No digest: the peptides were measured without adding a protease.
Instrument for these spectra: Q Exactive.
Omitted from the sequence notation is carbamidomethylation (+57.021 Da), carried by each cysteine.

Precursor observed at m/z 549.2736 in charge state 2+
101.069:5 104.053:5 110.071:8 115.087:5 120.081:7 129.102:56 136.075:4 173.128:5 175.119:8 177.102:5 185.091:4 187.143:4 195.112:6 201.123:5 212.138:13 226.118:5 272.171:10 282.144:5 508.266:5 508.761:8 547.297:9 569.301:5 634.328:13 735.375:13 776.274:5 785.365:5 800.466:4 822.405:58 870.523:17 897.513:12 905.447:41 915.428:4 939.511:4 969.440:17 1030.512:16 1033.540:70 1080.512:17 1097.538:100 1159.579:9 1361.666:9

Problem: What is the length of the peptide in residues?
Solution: The peptide has 10 residues.

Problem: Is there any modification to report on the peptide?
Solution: Yes, this peptide carries oxidation on M2.

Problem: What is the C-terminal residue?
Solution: Phenylalanine, symbol F.

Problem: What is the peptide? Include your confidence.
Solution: {"KM(ox)STSGPRAF": 0.99}

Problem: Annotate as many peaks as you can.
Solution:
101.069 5 unknown
104.053 5 immonium M
110.071 8 unknown
115.087 5 unknown
120.081 7 immonium F
129.102 56 unknown
136.075 4 unknown
173.128 5 unknown
175.119 8 unknown
177.102 5 unknown
185.091 4 unknown
187.143 4 unknown
195.112 6 unknown
201.123 5 unknown
212.138 13 b2-CH4SO
226.118 5 unknown
272.171 10 unknown
282.144 5 unknown
508.266 5 unknown
508.761 8 unknown
547.297 9 y5
569.301 5 unknown
634.328 13 y6
735.375 13 y7
776.274 5 unknown
785.365 5 unknown
800.466 4 unknown
822.405 58 y8
870.523 17 unknown
897.513 12 unknown
905.447 41 y9-CH4SO
915.428 4 b9-NH3
939.511 4 unknown
969.440 17 y9
1030.512 16 unknown
1033.540 70 unknown
1080.512 17 unknown
1097.538 100 p
1159.579 9 unknown
1361.666 9 unknown

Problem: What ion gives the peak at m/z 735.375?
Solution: It is y7 at m/z 735.375: the last 7 residues (TSGPRAF), charge 1+.

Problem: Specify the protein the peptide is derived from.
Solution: Keratin, type II cytoskeletal 8 (Krt8, P11679), residues 11 to 20.